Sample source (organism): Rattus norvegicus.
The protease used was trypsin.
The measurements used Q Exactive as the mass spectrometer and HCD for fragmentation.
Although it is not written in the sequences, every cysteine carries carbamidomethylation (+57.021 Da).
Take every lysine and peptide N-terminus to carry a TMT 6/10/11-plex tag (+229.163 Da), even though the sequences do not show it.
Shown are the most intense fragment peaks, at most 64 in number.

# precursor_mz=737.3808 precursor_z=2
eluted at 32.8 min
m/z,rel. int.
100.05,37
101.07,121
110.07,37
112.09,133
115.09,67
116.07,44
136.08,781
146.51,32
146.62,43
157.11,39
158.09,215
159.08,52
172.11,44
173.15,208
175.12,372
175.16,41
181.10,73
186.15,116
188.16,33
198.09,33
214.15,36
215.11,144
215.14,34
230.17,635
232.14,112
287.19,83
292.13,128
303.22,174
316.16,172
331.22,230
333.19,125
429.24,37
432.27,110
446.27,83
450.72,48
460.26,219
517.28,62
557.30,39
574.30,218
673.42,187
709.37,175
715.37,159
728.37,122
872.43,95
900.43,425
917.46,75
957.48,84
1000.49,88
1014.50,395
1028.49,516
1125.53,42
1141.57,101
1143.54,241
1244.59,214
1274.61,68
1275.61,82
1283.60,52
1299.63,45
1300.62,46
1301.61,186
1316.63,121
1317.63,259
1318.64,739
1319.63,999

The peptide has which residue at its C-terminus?
Arginine (R).

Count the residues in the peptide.
11 residues in total.

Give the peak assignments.
y1 +R	175.12
y2 +G	232.14
y3 +T	333.19
y4 +I	446.27
y8	957.48
y9 +G	1014.50
y10 +E	1143.54
b1 +T	331.22
b2 +E	460.26
b3 +G	517.28
b4 +G	574.30
b6 +YY	900.43
b7 +Q	1028.49
b8 +I	1141.57
y1-H2O	157.11
y1-NH3	158.09
y2-NH3	215.11
y3-NH3	316.16
y4-NH3	429.24
y5-NH3	557.30
y10-H2O	1125.53
a1	303.22
a2	432.27
a6	872.43
a7	1000.49
precursor-H2O++	728.37
int(TG)	159.08
int(IT)	215.14
int(YQ)	292.13
immonium Q	101.07
immonium R-NH3	112.09
immonium Y	136.08
whole tag	230.17

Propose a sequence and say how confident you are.
TEGGYYQITGR
ID confidence: 0.99

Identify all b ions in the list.
b1, b2, b3, b4, b6, b7 and b8.

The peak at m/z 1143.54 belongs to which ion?
The ion y10 accounts for m/z 1143.54: the last 10 residues (EGGYYQITGR), charge 1+.

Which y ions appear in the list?
y1, y2, y3, y4, y8, y9 and y10.